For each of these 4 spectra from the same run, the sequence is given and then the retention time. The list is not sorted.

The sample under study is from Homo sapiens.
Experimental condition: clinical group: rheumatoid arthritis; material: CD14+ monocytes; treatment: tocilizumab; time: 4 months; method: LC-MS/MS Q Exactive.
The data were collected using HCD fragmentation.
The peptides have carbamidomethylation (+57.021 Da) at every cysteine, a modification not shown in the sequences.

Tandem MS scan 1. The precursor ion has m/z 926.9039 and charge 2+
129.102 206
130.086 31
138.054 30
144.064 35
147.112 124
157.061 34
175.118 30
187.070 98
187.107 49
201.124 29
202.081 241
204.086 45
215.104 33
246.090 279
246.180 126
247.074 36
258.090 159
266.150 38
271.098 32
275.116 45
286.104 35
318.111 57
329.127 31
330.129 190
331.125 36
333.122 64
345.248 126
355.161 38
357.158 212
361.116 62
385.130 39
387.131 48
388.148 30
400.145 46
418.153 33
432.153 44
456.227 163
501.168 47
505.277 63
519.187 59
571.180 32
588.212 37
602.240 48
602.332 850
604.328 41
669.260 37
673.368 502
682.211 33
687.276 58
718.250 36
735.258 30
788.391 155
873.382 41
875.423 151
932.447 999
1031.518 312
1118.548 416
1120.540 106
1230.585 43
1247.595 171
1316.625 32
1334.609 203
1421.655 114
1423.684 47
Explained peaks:
147.112,y1+ +K
246.180,y2+ +V
345.248,y3+ +V
505.277,y4+ +C
602.332,y5+ +P
673.368,y6+ +A
788.391,y7+ +D
875.423,y8+ +S
932.447,y9+ +G
1031.518,y10+ +V
1118.548,y11+ +S
1247.595,y12+ +E
1334.609,y13+ +S
1421.655,y14+ +S
187.070,b2+ +AD
318.111,b3+ +M
432.153,b4+ +N
519.187,b5+ +S
735.258,b7+ +SE
129.102,y1-H2O+
130.086,y1-NH3+
588.212,b6-H2O+
187.107,internal-SV
202.081,internal-NS
246.090,internal-MN
247.074,internal-DM
258.090,internal-PC
329.127,internal-APC
331.125,internal-GSDA
333.122,internal-MNS
357.158,internal-PCV
361.116,internal-DMN
418.153,internal-NSSE
456.227,internal-PCVV
Top candidate: ADMNSSESVGSDAPCVVK
Confidence in the match: 99%
RT: 35.6 min

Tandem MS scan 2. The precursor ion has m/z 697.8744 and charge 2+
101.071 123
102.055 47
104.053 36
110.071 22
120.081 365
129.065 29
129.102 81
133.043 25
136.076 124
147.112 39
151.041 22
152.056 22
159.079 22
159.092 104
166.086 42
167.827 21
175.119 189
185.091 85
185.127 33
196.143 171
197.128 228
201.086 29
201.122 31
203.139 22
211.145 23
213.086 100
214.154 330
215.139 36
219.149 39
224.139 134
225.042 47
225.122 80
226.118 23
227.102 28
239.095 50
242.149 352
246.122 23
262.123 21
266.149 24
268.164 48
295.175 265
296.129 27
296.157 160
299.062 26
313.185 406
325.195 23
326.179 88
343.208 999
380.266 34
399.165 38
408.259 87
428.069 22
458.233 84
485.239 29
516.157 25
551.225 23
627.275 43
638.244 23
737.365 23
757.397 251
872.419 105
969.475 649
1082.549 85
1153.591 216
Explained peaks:
175.119,y1+ +R
343.208,y3+ +PA
458.233,y4+ +D
757.397,y6+ +WL
872.419,y7+ +D
969.475,y8+ +P
485.239,y8++
1082.549,y9+ +L
1153.591,y10+ +A
242.149,b2+ +QL
313.185,b3+ +A
325.195,y3-H2O+
326.179,y3-NH3+
224.139,b2-H2O+
225.122,b2-NH3+
295.175,b3-H2O+
296.157,b3-NH3+
408.259,b4-H2O+
101.071,a1+
214.154,a2+
185.091,internal-PD-CO
185.127,internal-LA
211.145,internal-LP
213.086,internal-PD
399.165,internal-PDW
627.275,internal-PDWLD
159.092,imm W
Top candidate: QLALPDWLDPAR
Confidence in the match: 99%
RT: 90.3 min

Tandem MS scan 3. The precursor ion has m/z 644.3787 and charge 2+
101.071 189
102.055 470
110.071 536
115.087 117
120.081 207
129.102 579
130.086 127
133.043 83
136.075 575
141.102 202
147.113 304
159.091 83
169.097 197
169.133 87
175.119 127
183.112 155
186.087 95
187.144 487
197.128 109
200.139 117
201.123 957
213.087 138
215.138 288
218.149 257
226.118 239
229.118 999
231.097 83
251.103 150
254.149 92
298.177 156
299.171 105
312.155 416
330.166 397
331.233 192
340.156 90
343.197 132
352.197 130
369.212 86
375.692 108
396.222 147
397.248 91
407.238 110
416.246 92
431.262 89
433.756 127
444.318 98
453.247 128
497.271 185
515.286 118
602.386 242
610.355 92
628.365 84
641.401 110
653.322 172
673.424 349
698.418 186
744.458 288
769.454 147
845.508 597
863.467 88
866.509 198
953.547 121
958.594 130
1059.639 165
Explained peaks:
147.113,y1+ +K
218.149,y2+ +A
331.233,y3+ +I
444.318,y4+ +L
602.386,y6+ +GT
673.424,y7+ +A
744.458,y8+ +A
845.508,y9+ +T
958.594,y10+ +L
1059.639,y11+ +T
229.118,b2+ +VE
330.166,b3+ +T
129.102,y1-H2O+
130.086,y1-NH3+
200.139,y2-H2O+
312.155,b3-H2O+
201.123,a2+
343.197,internal-AGTL
102.055,imm E
Top candidate: VETLTAAGTLIAK
Confidence in the match: 99%
RT: 52.1 min

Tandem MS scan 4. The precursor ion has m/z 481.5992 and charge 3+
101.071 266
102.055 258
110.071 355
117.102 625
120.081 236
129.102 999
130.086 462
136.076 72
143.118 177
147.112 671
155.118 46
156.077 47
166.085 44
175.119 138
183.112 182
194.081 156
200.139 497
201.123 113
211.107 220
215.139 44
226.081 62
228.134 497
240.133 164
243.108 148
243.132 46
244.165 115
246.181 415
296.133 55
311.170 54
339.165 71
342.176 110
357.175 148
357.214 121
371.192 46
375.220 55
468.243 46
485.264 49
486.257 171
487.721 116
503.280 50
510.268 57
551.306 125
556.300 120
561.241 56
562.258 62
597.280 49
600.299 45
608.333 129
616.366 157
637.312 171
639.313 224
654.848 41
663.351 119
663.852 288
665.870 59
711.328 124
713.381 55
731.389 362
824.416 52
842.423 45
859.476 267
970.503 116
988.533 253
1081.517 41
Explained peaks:
147.112,y1+ +K
246.181,y2+ +V
375.220,y3+ +E
503.280,y4+ +Q
616.366,y5+ +L
731.389,y6+ +D
859.476,y7+ +K
988.533,y8+ +E
551.306,y9++ +L
608.333,y10++ +N
228.134,b2+ +VQ
342.176,b3+ +N
129.102,y1-H2O+
130.086,y1-NH3+
357.214,y3-H2O+
485.264,y4-H2O+
486.257,y4-NH3+
713.381,y6-H2O+
663.351,y11-H2O++
663.852,y11-NH3++
211.107,b2-NH3+
200.139,a2+
215.139,internal-LE-CO
243.108,internal-QN
243.132,internal-LE
339.165,internal-NLE-H2O
357.175,internal-NLE
371.192,internal-LQE
101.071,imm Q
102.055,imm E
Top candidate: VQNLEKDLQEVK
Confidence in the match: 99%
RT: 33.5 min